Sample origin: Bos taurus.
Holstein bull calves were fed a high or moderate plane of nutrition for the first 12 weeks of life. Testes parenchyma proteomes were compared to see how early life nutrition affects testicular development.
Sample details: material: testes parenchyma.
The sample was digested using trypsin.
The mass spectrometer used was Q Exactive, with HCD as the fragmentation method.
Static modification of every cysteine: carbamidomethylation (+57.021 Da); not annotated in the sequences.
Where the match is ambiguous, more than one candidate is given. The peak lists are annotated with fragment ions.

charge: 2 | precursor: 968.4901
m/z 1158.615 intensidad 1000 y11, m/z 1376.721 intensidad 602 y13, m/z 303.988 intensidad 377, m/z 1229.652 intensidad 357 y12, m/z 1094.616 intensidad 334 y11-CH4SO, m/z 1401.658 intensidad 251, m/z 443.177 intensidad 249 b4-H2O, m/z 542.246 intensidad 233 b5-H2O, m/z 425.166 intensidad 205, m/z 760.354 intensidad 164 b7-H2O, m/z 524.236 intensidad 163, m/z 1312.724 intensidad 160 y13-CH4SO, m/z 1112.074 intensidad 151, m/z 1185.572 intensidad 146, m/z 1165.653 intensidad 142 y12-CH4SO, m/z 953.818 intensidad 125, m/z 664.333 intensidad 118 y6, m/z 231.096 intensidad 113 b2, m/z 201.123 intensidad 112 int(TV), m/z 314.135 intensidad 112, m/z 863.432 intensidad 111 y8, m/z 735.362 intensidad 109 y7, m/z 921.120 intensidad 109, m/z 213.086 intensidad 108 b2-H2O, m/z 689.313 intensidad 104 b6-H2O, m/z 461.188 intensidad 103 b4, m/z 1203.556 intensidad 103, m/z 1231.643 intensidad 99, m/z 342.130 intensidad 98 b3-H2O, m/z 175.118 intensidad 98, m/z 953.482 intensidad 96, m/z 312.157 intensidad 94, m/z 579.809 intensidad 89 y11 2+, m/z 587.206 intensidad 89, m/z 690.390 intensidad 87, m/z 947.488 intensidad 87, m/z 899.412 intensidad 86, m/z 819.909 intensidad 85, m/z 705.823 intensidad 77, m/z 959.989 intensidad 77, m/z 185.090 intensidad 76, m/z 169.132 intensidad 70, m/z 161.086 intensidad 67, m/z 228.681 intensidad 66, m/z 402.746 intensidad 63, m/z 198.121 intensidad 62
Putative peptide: ETETVFAPVVQAGM(+15.99)EALK
Confidence in the match: 90%
Theoretical neutral mass: 1934.9659 Da; Bonds covered: 8 of 17; Residues the ladder does not order: E1-T2, E3-T4, P8-V10, G13-K18